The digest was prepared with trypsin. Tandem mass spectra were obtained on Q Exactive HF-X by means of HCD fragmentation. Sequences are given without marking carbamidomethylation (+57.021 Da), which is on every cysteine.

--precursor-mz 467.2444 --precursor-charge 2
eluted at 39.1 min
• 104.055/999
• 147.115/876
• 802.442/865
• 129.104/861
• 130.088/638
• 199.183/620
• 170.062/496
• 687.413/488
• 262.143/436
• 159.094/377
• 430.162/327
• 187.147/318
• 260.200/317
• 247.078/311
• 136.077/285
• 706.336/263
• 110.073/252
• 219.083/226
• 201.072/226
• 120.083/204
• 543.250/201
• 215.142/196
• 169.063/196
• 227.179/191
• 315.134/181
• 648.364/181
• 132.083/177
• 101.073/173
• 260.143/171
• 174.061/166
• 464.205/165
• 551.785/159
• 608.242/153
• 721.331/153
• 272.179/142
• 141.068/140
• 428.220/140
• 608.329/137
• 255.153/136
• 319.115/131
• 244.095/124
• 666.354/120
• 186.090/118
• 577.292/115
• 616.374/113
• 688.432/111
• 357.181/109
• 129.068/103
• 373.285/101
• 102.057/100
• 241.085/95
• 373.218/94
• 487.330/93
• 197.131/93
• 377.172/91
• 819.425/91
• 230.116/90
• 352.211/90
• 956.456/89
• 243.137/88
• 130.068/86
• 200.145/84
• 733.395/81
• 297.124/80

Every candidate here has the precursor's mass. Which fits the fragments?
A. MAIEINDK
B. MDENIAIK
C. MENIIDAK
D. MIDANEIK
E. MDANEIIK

The answer is E, MDANEIIK.

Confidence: near certain, 99%
Peak annotations:
ion	m/z
E immonium	102.06
M immonium	104.06
y1-H2O+	129.10
y1-NH3+	130.09
y1+	147.12
a2+	219.08
b2+	247.08
y2+	260.20
internal-ANE-H2O	297.12
internal-ANE	315.13
internal-NEI	357.18
y3+	373.29
internal-ANEI	428.22
internal-DANE	430.16
y5+	616.37
y6+	687.41
y7+	802.44